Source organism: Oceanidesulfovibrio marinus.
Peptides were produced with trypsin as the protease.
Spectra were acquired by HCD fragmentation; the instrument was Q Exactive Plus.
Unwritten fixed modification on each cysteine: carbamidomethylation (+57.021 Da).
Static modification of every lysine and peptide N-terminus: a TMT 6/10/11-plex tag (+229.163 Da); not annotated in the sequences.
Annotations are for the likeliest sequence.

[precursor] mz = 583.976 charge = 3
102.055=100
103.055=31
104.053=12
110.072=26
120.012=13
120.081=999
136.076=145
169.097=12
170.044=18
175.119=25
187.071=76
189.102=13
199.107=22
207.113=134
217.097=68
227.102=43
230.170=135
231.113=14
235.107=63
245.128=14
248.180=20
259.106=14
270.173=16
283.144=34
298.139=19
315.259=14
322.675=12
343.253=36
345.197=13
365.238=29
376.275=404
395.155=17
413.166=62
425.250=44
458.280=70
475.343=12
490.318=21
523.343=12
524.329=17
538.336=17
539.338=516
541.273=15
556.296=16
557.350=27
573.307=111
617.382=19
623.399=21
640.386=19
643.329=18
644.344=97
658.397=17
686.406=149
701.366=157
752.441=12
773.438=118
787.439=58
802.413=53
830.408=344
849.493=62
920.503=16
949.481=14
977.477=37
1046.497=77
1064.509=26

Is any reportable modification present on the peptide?
Yes. On the peptide: deamidation on N2.

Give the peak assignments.
- y1 +K, 376.275
- y2 +Y, 539.338
- y2(2+), 270.173
- y3 +F, 686.406
- y4 +S, 773.438
- y5 +F, 920.503
- b1 +I, 343.253
- b2 +N(deam), 458.280
- b3 +D, 573.307
- b4 +A, 644.344
- b5 +G, 701.366
- b6 +E, 830.408
- b7 +F, 977.477
- b8 +S, 1064.509
- b8-H2O, 1046.497
- a1, 315.259
- a6, 802.413
- a7, 949.481
- int(DA), 187.071
- int(FS-CO), 207.113
- int(FS-H2O), 217.097
- int(FS), 235.107
- immonium E, 102.055
- immonium F, 120.081
- immonium Y, 136.076
- tag ion, 230.170

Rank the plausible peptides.
IN(deam)DAGEFSFYK [secure, 99%]

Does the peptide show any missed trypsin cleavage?
None.

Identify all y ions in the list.
y1, y2, y3, y4 and y5.